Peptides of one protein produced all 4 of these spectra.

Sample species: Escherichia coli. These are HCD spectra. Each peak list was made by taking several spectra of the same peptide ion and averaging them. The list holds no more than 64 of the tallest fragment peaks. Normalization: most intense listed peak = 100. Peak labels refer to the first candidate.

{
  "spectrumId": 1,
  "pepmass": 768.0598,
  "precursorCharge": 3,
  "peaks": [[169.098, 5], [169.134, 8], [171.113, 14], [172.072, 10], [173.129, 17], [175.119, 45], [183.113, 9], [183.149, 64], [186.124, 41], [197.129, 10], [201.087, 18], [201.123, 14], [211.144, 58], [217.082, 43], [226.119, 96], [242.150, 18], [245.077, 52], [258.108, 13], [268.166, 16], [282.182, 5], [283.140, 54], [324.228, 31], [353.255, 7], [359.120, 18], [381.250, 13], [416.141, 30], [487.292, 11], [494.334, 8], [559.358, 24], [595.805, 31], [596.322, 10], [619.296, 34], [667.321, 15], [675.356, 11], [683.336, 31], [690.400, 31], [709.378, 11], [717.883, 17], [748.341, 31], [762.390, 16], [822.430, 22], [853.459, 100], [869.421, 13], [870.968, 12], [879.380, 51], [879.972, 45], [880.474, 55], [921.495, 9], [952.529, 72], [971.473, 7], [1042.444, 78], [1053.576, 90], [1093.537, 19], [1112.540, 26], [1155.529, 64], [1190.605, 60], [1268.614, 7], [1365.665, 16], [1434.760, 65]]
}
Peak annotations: y1 +R = 175.12; y5 = 559.36; y6 +M = 690.40; y7 +Y = 853.46; y8 +V = 952.53; y9 +T = 1053.58; y12 +PFH = 1434.76; y12^2 = 717.88; y15^2 +PQV = 879.97; b2 +DE = 245.08; b3 +N = 359.12; b4 +G = 416.14; b10 = 1112.54; y15-18^2 = 870.97; a2 = 217.08; p-17^3 = 762.39; int VP-28 = 169.13; int GL = 171.11; int NG = 172.07; int TV-28 = 173.13; int TV-18 = 183.11; int GK = 186.12; int VP = 197.13; int TV = 201.12; int PQ = 226.12; y15^2 isotope = 880.47
Proposed peptide: DENGKPQVPFHTVYMTGLIR (0.99)

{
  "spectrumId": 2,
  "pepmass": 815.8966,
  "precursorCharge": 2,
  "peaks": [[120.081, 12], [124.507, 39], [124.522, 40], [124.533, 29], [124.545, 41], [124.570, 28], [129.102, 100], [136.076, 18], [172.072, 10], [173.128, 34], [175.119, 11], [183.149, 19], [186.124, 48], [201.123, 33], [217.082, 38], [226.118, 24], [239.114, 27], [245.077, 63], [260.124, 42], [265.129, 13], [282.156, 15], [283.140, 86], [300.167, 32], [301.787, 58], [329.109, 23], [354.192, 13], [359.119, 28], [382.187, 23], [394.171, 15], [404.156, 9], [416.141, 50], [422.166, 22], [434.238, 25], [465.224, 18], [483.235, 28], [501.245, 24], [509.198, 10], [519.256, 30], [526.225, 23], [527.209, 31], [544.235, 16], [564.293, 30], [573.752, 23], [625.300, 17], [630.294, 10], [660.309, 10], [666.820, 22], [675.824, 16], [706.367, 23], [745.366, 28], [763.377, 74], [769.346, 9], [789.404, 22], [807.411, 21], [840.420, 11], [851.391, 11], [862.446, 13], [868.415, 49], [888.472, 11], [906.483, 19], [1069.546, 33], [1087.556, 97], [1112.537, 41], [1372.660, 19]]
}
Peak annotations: y4 = 519.26; y6 +PF = 763.38; y7 +V = 862.45; y9 +PQ = 1087.56; b2 +DE = 245.08; b3 +N = 359.12; b4 +G = 416.14; b5 +K = 544.24; b7 +PQ = 769.35; b8 +V = 868.42; b9^2 +P = 483.24; b10 +F = 1112.54; b11^2 +H = 625.30; b12^2 +T = 675.82; y4-18 = 501.25; y6-18 = 745.37; y9-18 = 1069.55; b5-18 = 526.23; b5-17 = 527.21; b8-17 = 851.39; b12-18^2 = 666.82; a2 = 217.08; a8 = 840.42; int NG = 172.07; int TV-28 = 173.13; int GK = 186.12; int TV = 201.12; int PQ = 226.12; int HT = 239.11; int NGK = 300.17; int PFH = 382.19; int PQVPFH = 706.37; immonium F = 120.08; immonium Y = 136.08
Proposed peptide: DENGKPQVPFHTVY (0.99)

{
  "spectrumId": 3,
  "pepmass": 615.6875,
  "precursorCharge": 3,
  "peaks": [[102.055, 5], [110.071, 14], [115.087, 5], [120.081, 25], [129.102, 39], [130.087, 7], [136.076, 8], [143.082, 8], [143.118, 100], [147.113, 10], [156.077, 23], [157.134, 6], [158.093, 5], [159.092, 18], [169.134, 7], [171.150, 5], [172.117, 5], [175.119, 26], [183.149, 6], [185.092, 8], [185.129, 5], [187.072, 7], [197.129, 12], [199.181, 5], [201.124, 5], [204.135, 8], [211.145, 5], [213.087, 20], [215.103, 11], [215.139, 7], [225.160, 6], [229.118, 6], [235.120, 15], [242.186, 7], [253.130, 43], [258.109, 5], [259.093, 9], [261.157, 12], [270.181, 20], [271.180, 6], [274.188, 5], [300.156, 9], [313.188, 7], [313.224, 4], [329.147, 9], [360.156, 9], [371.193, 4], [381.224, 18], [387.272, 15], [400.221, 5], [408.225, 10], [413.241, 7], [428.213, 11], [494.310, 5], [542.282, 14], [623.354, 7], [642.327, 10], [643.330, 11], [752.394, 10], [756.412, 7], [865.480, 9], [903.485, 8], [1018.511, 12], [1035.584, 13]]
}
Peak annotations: y1 +H = 156.08; y2 +P = 253.13; y3 +K = 381.22; y4 +I = 494.31; y5 +E = 623.35; y6 +E = 752.39; y7 +L = 865.48; y9 +GL = 1035.58; b3 +AVV = 270.18; y2-18 = 235.12; a2 = 143.12; a3 = 242.19; int DAL = 300.16; int GLLE = 413.24; immonium E = 102.06; immonium H = 110.07; b3 isotope = 271.18
Proposed peptide: AVVAAVDALGLLEEIKPH (0.99)

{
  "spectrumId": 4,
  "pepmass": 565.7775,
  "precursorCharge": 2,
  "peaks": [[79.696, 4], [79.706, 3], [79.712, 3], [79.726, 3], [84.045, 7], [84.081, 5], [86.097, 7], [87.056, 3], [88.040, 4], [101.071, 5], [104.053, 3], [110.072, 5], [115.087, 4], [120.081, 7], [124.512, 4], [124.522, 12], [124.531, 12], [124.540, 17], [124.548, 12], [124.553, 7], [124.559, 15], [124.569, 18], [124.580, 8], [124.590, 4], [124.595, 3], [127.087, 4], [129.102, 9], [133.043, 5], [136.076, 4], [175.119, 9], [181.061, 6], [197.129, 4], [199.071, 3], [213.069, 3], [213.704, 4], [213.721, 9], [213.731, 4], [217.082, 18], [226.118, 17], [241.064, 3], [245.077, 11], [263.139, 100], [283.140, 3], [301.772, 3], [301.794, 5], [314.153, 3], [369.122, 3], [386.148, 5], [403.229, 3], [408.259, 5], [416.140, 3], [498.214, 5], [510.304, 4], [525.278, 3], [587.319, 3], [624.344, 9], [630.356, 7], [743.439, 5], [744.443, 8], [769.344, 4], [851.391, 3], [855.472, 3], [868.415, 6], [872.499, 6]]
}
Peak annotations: y2 +PF = 263.14; y5 +PQV = 587.32; b2 +DE = 245.08; b4 +NG = 416.14; b7 +KPQ = 769.34; b8 +V = 868.42; b8-17 = 851.39; a1 = 88.04; a2 = 217.08; immonium E-18 = 84.05; immonium K-17 = 84.08; immonium N = 87.06; immonium Q = 101.07; immonium F = 120.08
Proposed peptide: DENGKPQVPF (0.99)

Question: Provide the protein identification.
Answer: Valine--tRNA ligase (valS, P07118).

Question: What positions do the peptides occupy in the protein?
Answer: AVVAAVDALGLLEEIKPH (343-360), DENGKPQVPF (529-538), DENGKPQVPFHTVY (529-542), DENGKPQVPFHTVYMTGLIR (529-548).

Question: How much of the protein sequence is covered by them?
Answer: 38 of 951 amino acid residues (4%).